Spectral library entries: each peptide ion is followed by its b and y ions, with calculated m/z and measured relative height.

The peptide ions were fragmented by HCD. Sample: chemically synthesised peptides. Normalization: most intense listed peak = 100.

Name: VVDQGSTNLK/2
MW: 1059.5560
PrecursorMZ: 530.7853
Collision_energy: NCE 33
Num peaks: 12
147.11 42 y1
199.14 34 b2
260.20 10 y2
314.17 9 b3
374.24 13 y3
475.29 11 y4
562.32 8 y5
619.34 46 y6
747.40 18 y7
862.43 100 y8
914.46 13 b9
961.49 42 y9

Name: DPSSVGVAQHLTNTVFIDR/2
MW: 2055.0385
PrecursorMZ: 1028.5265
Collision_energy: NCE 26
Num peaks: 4
922.49 7 y17²⁺
971.01 100 y18²⁺
1215.65 7 y10
1414.74 7 y12

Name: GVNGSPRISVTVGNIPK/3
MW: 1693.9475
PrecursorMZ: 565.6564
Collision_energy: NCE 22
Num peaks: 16
147.11 3 y1
157.10 11 b2
244.17 4 y2
271.14 3 b3
364.72 2 y7²⁺
415.19 3 b5
484.27 3 b10²⁺
528.31 8 y5
627.38 5 y6
640.89 16 y12²⁺
684.40 6 y13²⁺
712.91 27 y14²⁺
726.40 3 b15²⁺
728.43 7 y7
769.94 100 y15²⁺
967.53 1 b10

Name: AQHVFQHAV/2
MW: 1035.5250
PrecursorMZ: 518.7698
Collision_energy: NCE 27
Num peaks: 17
118.09 2 y1
189.12 11 y2
200.10 23 b2
326.18 22 y3
337.16 40 b3
419.22 100 y7²⁺
424.71 70 b7²⁺
436.23 24 b4
454.24 5 y4
460.23 73 b8²⁺
483.25 5 y8²⁺
583.30 13 b5
601.31 37 y5
700.38 28 y6
711.36 21 b6
837.44 48 y7
848.42 7 b7